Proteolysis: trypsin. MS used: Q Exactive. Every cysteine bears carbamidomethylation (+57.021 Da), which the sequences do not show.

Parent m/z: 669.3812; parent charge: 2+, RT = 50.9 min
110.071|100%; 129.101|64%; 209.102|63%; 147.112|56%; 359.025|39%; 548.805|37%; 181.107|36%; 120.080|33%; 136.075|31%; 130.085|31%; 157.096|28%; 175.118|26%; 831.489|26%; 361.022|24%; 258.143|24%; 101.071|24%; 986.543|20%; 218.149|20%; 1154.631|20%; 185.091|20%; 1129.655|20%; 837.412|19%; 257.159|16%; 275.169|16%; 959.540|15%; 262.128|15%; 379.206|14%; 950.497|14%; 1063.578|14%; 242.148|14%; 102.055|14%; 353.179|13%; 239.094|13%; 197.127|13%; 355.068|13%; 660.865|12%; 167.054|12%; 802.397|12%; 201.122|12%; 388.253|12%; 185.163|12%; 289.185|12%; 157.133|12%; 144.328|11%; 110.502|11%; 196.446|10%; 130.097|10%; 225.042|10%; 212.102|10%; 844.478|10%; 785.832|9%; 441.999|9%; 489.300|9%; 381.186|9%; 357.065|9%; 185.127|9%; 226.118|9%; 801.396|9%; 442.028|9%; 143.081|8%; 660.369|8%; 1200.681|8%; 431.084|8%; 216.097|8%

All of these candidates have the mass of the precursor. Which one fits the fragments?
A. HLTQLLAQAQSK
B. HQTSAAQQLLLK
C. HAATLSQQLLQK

C (HAATLSQQLLQK).

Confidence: 0.99
Assigned peaks: 147.11 -> y1; 275.17 -> y2; 388.25 -> y3; 844.48 -> y7; 1129.66 -> y10; 1200.68 -> y11; 209.10 -> b2; 381.19 -> b4; 837.41 -> b8; 950.50 -> b9; 1063.58 -> b10; 129.10 -> y1-H2O; 130.09 -> y1-NH3; 257.16 -> y2-H2O; 258.14 -> y2-NH3; 262.13 -> b3-H2O; 181.11 -> a2; 660.37 -> prec-H2O++; 660.87 -> prec-NH3++; 101.07 -> imm(Q); 110.07 -> imm(H)